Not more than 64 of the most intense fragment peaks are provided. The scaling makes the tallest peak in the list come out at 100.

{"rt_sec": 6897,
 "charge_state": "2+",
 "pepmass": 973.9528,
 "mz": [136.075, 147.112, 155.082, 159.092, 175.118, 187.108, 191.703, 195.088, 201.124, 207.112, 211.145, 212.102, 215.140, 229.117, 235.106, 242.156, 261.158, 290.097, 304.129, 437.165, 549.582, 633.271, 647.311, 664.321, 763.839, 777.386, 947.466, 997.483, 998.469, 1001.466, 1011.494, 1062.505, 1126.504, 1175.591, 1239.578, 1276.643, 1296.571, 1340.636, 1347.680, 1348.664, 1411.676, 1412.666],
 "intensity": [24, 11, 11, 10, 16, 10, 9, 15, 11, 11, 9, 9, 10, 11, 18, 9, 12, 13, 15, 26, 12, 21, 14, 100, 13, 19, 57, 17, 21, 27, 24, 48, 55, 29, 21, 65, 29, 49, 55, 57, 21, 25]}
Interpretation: FSSDVATIDSM[+15.9949]LPMNFR (prob. 99%)
Bonds covered: 8 of 16
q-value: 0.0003
Explained peaks: 664.32 y5; 1126.50 y9; 1340.64 y11; 1062.51 y9-CH4SO; 1175.59 y10-CH4SO; 437.17 b4; 1239.58 y10; 1411.68 y12; 235.11 b2; 175.12 y1; 304.13 b3-H2O; 290.10 int SSD; 207.11 a2

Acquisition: Sample species: Mytilus edulis. Sample conditions: material: digestive gland mitochondria; extract: phosphoprotein enrichment; treatment: hypoxia-reoxygenation (10 min anoxia, 15 min reoxygenation). The protease used was trypsin. The spectra were recorded on Q Exactive.